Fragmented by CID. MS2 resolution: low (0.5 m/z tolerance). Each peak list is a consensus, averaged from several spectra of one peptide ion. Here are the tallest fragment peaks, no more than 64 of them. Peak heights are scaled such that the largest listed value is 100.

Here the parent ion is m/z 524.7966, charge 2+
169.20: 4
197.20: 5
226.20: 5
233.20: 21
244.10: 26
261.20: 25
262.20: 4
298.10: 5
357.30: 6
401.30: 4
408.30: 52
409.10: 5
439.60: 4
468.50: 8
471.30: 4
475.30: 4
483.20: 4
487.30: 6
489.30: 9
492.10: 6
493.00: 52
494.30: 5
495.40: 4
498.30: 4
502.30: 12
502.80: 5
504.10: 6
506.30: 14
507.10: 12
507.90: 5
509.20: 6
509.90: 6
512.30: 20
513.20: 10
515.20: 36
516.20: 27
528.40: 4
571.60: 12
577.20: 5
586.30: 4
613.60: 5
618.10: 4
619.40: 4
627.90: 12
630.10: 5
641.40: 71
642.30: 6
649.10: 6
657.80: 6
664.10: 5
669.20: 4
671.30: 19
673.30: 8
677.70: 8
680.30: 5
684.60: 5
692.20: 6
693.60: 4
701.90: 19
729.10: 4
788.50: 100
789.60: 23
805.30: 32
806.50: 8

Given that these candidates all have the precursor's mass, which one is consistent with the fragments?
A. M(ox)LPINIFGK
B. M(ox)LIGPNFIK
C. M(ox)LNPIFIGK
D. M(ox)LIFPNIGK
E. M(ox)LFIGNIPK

E
The b and y ion matches total 3 for A, 6 for B, 3 for C, 4 for D and 10 for E.

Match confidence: confident, 99%
Annotated peaks:
ion	m/z
y2-H2O	226.20
a2	233.20
y2	244.10
b2	261.20
y3	357.30
b3	408.30
b3 13C	409.10
y4	471.30
y5	528.40
y6	641.40
y6 13C	642.30
y7	788.50
y7 13C	789.60
b7	805.30